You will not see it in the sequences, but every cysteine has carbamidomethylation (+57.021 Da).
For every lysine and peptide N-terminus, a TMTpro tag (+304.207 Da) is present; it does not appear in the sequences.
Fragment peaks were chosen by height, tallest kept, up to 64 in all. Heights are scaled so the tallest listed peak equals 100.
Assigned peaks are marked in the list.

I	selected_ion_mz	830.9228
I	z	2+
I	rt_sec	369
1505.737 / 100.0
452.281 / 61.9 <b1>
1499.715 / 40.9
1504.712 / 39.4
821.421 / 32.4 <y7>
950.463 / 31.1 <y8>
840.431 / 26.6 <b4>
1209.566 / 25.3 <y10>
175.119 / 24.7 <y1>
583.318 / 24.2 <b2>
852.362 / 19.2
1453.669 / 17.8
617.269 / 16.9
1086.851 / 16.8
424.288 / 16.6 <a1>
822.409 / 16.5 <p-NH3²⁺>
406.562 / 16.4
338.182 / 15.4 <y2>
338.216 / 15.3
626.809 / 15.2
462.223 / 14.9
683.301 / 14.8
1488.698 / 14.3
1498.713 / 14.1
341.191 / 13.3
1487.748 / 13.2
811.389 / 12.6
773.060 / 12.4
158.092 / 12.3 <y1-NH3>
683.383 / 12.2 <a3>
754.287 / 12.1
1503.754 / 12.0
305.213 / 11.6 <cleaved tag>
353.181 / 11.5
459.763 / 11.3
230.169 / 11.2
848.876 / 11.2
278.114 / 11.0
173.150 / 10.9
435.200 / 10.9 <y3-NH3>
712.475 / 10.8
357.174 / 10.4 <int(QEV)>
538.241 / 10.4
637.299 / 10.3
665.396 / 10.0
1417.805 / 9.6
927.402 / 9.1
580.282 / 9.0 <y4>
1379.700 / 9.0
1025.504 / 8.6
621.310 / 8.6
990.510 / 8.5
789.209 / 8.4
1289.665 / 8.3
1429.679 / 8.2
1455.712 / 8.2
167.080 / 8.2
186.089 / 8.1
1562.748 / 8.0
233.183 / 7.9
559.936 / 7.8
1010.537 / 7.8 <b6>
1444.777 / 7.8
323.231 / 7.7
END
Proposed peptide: FMQEVAAQNYR [0.99]
PTMs: only the fixed ones
Theoretical neutral mass: 1659.8364 Da
Explained intensity: 34%
Bonds covered: 8 of 10
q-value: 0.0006
From protein: WD repeat-containing protein 81 (WDR81, Q562E7)
Residues the ladder does not order: V5-A6, Q8-N9

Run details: Source species: Homo sapiens. Sample details: run type: fraction series; material: spinal cord tissue; extract: high-pH reversed-phase peptide fraction; fraction: 87. enzyme=trypsin. These are HCD spectra acquired on Orbitrap Astral.